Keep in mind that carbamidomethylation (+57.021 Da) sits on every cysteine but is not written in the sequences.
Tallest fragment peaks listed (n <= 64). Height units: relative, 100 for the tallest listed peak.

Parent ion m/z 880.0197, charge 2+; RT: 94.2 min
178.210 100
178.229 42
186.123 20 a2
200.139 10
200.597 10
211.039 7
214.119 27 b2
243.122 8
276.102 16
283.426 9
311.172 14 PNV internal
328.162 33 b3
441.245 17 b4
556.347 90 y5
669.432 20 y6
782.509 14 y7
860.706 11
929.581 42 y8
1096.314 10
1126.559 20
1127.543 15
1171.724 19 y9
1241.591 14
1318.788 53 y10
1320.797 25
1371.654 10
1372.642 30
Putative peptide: NVNIFK(+114.04)FIIPNVVK
Certainty: 99%
PTMs: a diglycine remnant of ubiquitin on K6
Monoisotopic mass: 1758.0192 Da
Precursor mass error: +3.2 ppm
Backbone bonds with an ion: 8 of 13
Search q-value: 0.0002
Protein: L-lactate dehydrogenase A chain (LDHA, P00338)
Position in protein: 113-126
Stretches of unproven order: N1-V2, P10-K14

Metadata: The sample was sourced from Homo sapiens. Recorded for this sample: strain: HEK293T; material: cells; genotype: mysterin RING finger and ATPase mutant (H4014N/K2426A/K2775A) overexpression; extract: K-ε-GG ubiquitin remnant peptide enrichment. Enzymatic digestion was performed using trypsin. Instrument: Orbitrap Fusion Lumos, HCD.